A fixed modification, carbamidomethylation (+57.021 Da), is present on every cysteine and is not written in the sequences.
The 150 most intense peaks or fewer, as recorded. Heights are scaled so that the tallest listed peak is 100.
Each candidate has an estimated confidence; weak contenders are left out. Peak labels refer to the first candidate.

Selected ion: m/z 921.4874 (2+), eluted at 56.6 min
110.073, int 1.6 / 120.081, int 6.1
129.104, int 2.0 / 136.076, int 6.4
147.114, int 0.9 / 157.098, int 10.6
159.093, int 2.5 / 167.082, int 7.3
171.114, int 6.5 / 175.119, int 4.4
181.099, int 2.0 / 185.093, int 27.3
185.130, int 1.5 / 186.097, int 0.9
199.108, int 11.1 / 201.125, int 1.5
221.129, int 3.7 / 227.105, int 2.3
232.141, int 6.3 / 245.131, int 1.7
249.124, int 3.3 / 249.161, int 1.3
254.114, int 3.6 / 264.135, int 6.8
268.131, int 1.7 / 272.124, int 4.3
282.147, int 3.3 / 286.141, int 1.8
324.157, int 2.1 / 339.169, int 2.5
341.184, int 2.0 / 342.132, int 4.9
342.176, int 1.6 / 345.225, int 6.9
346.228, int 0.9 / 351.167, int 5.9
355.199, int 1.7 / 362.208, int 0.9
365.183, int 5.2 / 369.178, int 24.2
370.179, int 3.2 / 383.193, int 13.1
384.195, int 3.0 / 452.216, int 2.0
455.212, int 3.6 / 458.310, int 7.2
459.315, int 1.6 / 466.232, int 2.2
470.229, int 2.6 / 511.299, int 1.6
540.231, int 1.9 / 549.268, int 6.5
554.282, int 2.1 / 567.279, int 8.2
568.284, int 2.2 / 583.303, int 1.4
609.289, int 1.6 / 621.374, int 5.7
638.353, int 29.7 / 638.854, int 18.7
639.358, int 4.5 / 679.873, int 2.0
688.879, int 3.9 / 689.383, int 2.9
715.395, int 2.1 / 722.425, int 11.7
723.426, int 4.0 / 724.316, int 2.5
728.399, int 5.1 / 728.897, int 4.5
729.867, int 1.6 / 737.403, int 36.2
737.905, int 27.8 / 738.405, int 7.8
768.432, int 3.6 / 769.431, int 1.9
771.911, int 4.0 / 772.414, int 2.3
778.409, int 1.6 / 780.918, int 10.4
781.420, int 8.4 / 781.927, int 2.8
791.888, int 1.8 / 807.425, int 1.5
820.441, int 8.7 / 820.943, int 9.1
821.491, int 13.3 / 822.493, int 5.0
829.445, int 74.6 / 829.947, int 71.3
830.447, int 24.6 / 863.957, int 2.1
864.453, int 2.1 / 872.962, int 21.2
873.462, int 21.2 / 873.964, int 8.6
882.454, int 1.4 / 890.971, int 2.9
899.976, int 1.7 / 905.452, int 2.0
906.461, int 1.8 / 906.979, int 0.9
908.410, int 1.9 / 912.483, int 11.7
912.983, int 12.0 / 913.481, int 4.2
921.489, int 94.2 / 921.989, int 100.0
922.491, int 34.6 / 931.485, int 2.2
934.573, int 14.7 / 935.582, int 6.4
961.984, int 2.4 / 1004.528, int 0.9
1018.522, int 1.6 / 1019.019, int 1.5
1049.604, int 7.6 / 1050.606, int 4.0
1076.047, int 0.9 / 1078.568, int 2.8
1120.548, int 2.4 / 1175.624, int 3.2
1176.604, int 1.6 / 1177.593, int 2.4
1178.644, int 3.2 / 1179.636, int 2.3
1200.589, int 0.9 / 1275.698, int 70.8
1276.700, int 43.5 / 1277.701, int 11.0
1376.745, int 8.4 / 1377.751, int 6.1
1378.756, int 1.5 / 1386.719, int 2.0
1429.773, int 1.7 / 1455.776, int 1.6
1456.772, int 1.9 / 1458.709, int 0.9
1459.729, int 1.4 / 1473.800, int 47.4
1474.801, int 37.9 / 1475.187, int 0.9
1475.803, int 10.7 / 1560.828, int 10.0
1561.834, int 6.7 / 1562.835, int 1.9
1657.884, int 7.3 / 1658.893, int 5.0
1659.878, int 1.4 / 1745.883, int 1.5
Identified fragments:
Imm-Y	136.076
a2+	157.098
b2-H2O+	167.082
LG internal	171.114
y1+	175.119
PT-H2O internal	181.099
b2+	185.093
b2+ M+1	186.097
PT internal	199.108
VT internal	201.125
PE internal	227.105
y2+	232.141
SPS-H2O internal	254.114
b3-H2O+	264.135
SPT-H2O internal	268.131
SPS internal	272.124
b3+	282.147
SPT internal	286.141
a4+	341.184
PED internal	342.132
y3+	345.225
y3+ M+1	346.228
b4-H2O+	351.167
b4+	369.178
b4+ M+1	370.179
PSPT internal	383.193
PSPT internal M+1	384.195
PEDI internal	455.212
y4+	458.310
y4+ M+1	459.315
b5+	466.232
PTPED internal	540.231
b6-H2O+	549.268
PEDIV internal	554.282
b6+	567.279
b6+ M+1	568.284
PSPTPE internal	609.289
y5+	621.374
y11++	638.353
y11++ M+1	638.854
y11++ M+2	639.358
y12-H2O++	679.873
y12++	688.879
y12++ M+1	689.383
y6+	722.425
y6+ M+1	723.426
y13-H2O++	728.399
y13-H2O++ M+1	728.897
y13++	737.403
y13++ M+1	737.905
y13++ M+2	738.405
y14-H2O++	771.911
y14-H2O++ M+1	772.414
y14++	780.918
y14++ M+1	781.420
y14++ M+2	781.927
y15-H2O++	820.441
y15-H2O++ M+1	820.943
y7+	821.491
y7+ M+1	822.493
y15++	829.445
y15++ M+1	829.947
y15++ M+2	830.447
y16-H2O++	863.957
y16-H2O++ M+1	864.453
y16++	872.962
y16++ M+1	873.462
y16++ M+2	873.964
b9+	908.410
precursor-H2O++	912.483
precursor-H2O++ M+1	912.983
precursor-H2O++ M+2	913.481
precursor++	921.489
precursor++ M+1	921.989
precursor++ M+2	922.491
y8+	934.573
y8+ M+1	935.582
y9+	1049.604
y9+ M+1	1050.606
b11+	1120.548
y10+	1178.644
y11+	1275.698
y11+ M+1	1276.700
y11+ M+2	1277.701
y12+	1376.745
y12+ M+1	1377.751
y12+ M+2	1378.756
y13-H2O+	1455.776
y13-NH3+	1456.772
y13+	1473.800
y13+ M+1	1474.801
y13+ M+2	1475.803
y14+	1560.828
y14+ M+1	1561.834
y14+ M+2	1562.835
y15+	1657.884
y15+ M+1	1658.893
Top candidate: PSPSPTPEDIVTYILGR - firm
Modifications: none
Calculated mass: 1840.9571 Da
Error: +1.7 ppm
Bonds covered: 16 of 16
Neutral mass: 1840.960 Da
Order not shown by the fragments: none

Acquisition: Sample from Homo sapiens. Ion dissociation was performed by HCD.